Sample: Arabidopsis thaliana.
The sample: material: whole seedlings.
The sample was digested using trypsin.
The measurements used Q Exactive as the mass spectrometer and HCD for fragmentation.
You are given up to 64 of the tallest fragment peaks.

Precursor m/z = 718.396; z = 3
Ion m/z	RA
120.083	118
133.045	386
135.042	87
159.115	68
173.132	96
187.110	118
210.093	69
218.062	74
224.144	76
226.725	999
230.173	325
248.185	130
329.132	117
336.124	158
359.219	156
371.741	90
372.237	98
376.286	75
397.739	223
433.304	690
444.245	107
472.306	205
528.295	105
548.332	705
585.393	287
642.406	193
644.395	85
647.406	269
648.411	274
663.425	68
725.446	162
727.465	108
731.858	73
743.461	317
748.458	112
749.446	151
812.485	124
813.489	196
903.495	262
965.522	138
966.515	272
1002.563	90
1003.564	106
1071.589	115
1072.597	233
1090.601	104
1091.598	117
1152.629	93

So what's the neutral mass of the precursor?
2152.166 Da; that is (m/z − 1.00728) times 3.

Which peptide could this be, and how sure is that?
[TMT6plex]-EILGTC[Carbamidomethyl]VSVGC[Carbamidomethyl]TVDGK[TMT6plex] (99%)

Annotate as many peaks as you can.
imm C(cam) 133.045
int(VS-28) 159.115
int(VS) 187.110
int(GC[Carbamidomethyl]) 218.062
whole tag 230.173
b1 359.219
y1 376.286
y2 433.304
b2 472.306
y3 548.332
b3 585.393
b4 642.406
y4 647.406
b5-18 725.446
b5 743.461
y5 748.458
b6 903.495
y7 965.522
b7 1002.563
b7 M+1 1003.564
b8-18 1071.589

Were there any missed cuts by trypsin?
Missed cleavages: none.

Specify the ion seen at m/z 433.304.
The signal at m/z 433.304 corresponds to y2, namely the last 2 residues (GK), charge 1+.

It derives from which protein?
Large ribosomal subunit protein uL11z (RPL12A, P50883), residues 132 to 147; number of other genes with the same peptide: 2.

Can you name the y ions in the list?
y1, y2, y3, y4, y5 and y7.